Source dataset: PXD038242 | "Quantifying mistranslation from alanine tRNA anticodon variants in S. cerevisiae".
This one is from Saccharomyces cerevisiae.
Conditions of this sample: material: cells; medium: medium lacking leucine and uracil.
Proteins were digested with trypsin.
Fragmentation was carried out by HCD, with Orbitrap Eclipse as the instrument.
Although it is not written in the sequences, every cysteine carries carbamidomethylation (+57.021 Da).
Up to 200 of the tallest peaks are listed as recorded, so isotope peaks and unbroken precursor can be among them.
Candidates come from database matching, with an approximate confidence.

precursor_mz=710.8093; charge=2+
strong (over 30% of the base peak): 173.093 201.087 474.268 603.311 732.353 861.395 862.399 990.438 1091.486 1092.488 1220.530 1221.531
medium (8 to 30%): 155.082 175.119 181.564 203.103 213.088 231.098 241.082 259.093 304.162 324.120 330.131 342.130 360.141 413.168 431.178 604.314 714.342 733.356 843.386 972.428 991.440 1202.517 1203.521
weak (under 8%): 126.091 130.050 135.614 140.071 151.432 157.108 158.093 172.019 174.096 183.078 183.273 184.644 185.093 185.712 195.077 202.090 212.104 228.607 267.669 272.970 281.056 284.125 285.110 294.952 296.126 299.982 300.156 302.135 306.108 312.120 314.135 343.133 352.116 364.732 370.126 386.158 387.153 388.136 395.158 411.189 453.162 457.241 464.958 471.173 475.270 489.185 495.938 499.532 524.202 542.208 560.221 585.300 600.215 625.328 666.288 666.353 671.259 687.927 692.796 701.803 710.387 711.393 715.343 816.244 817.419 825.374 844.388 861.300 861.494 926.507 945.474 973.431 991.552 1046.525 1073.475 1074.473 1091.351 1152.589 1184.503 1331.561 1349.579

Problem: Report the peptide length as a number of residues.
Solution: Its length is 11 residues.

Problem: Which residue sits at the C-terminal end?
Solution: Arginine [R].

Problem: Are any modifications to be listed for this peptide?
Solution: Yes, namely acetylation on K9.

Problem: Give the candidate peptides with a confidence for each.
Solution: AEETEEEEK(+42.01)ER, 99%

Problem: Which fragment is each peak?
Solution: imm K(ac)-NH3 at 126.091, y1-H2O at 157.108, y1-NH3 at 158.093, a2 at 173.093, a2 isotope at 174.096, y1 at 175.119, b2-H2O at 183.078, b2 at 201.087, b2 isotope at 202.090, ET-CO internal at 203.103, ET-H2O internal at 213.088, ET internal at 231.098, EE-H2O internal at 241.082, EE internal at 259.093, EK(+42.01) internal at 300.156, a3 at 302.135, y2 at 304.162, b3-H2O at 312.120, b3 at 330.131, EET-H2O internal at 342.130, EET-H2O internal isotope at 343.133, EET internal at 360.141, EEE-H2O internal at 370.126, EEE internal at 388.136, b4-H2O at 413.168, b4 at 431.178, y3-NH3 at 457.241, y3 at 474.268, y3 isotope at 475.270, EETE internal at 489.185, b5-H2O at 542.208, b5 at 560.221, y4-H2O at 585.300, y4 at 603.311, y4 isotope at 604.314, y10-H2O++ at 666.288, b6-H2O at 671.259, p-H2O++ at 701.803, y5-H2O at 714.342, y5-H2O isotope at 715.343, y5 at 732.353, y5 isotope at 733.356, y6-H2O at 843.386, y6-H2O isotope at 844.388, y6 at 861.395, y6 isotope at 862.399, y7-H2O at 972.428, y7-H2O isotope at 973.431, y7 at 990.438, y7 isotope at 991.440, y8-H2O at 1073.475, y8-H2O isotope at 1074.473, y8 at 1091.486, y8 isotope at 1092.488, y9-H2O at 1202.517, y9-H2O isotope at 1203.521, y9 at 1220.530, y9 isotope at 1221.531, y10-H2O at 1331.561, y10 at 1349.579

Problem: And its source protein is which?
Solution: GTP cyclohydrolase 1 (FOL2, P51601), residues 47 to 57.

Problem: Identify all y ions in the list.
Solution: y1, y2, y3, y4, y5, y6, y7, y8, y9 and y10.

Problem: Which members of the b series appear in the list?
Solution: b2, b3, b4 and b5.

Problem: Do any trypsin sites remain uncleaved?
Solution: Zero.